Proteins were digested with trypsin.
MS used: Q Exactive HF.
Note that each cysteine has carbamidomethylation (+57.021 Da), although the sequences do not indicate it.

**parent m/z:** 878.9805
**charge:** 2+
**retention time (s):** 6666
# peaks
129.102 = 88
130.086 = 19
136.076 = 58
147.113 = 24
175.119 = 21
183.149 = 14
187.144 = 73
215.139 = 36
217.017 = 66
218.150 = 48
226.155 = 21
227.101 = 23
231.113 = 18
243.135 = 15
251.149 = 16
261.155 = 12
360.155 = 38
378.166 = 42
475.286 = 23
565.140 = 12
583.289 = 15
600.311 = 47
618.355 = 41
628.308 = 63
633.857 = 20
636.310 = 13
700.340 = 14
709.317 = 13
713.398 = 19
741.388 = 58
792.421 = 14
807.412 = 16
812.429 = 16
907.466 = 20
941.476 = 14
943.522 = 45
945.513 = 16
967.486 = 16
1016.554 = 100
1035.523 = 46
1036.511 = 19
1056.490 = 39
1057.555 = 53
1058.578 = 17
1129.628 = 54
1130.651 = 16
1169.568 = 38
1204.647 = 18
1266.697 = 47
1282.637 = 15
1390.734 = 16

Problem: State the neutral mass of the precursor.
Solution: Neutral mass = 2 × (m/z − 1.00728) = 1755.946 Da.

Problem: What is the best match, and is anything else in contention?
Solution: FTELHLAEDILSAVAK
Estimated probability: 0.99

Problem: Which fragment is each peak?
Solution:
147.113  y(1)
218.150  y(2)
475.286  y(5)
945.513  y(9)
1016.554  y(10)
1129.628  y(11)
1266.697  y(12)
633.857  y(12)^2
378.166  b(3)
628.308  b(5)
741.388  b(6)
812.429  b(7)
941.476  b(8)
1056.490  b(9)
1169.568  b(10)
129.102  y(1)-18
130.086  y(1)-17
231.113  b(2)-18
360.155  b(3)-18
600.311  a(5)
713.398  a(6)
215.139  int EL-28
243.135  int EL
251.149  int LH